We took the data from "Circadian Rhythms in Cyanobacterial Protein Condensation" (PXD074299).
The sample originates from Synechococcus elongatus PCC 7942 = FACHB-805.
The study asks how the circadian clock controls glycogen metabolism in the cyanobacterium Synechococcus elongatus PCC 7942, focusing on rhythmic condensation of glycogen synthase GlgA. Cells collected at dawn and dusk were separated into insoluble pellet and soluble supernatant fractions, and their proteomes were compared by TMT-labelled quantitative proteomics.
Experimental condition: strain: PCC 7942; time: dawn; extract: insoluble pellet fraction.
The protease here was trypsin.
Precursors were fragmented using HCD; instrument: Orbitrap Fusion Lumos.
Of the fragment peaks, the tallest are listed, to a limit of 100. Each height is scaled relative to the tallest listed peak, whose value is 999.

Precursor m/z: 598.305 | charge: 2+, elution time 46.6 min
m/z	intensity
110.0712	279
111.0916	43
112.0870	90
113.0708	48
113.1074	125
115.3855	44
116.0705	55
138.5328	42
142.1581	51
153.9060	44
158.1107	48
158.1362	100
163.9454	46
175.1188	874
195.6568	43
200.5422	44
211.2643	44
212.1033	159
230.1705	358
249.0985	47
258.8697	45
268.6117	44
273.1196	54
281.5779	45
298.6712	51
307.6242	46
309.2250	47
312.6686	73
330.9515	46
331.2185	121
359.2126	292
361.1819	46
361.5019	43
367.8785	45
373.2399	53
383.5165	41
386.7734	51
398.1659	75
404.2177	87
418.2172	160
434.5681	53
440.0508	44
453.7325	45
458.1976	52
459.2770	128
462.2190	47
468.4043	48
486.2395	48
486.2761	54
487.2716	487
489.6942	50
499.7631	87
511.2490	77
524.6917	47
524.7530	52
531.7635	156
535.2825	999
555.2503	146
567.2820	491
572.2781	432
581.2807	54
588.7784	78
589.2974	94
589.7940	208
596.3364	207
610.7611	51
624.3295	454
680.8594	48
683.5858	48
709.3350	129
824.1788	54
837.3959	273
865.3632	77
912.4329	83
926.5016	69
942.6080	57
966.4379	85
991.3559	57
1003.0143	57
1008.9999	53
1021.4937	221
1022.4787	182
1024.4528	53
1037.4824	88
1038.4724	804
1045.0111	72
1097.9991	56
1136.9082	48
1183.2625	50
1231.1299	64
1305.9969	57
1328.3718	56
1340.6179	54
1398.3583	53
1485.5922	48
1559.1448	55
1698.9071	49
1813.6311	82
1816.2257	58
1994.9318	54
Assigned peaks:
  110.0712 Imm-H
  112.0870 Imm-R-NH3
  175.1188 y1+
  230.1705 intact tag
  273.1196 y2-NH3+
  331.2185 a1+
  359.2126 b1+
  361.1819 y3+
  398.1659 internal PNAD
  418.2172 b5++
  453.7325 b6++
  458.1976 y4-NH3+
  459.2770 a2+
  487.2716 b2+
  511.2490 b7++
  555.2503 y5-NH3+
  572.2781 y5+
  589.2974 prec-H2O++
  589.7940 prec-NH3++
  596.3364 a3+
  624.3295 b3+
  709.3350 y6+
  837.3959 y7+
  1021.4937 b7+
ID: (tmt)-EQHPNADR - 0.99
Formula: C46[13C]4H79N16[15N]O17; Bond coverage: 6 of 7; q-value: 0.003; Precursor neutral mass: 1194.595 Da; Order taken from the database: P4-N5